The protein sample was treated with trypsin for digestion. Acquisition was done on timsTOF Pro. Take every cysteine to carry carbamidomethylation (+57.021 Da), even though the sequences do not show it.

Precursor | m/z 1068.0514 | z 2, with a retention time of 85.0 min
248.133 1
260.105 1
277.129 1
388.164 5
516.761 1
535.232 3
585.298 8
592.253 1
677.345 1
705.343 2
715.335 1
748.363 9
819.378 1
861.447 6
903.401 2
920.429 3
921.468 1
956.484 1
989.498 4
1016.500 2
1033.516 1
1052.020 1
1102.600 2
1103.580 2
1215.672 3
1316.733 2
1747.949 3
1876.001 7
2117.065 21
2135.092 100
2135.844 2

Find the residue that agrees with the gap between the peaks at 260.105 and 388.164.
The interval measures 128.059 and matches glutamine (Q), residue mass 128.059.

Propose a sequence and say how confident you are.
CVQFGLNTLLQIYHTAEK
ID confidence: 99%

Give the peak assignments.
260.105 b2
388.164 b3
535.232 b4
585.298 y5
592.253 b5
677.345 a6
705.343 b6
748.363 y6
819.378 b7
861.447 y7
903.401 b8-NH3
920.429 b8
921.468 b16-H2O 2+
989.498 y8
1016.500 b9-NH3
1033.516 b9
1102.600 y9
1215.672 y10
1316.733 y11
1747.949 y15
1876.001 y16
2135.092 precursor

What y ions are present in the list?
y5, y6, y7, y8, y9, y10, y11, y15 and y16.

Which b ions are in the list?
b2, b3, b4, b5, b6, b7, b8 and b9.

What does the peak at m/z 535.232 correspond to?
m/z 535.232: b4, the first 4 residues (CVQF), charge 1+.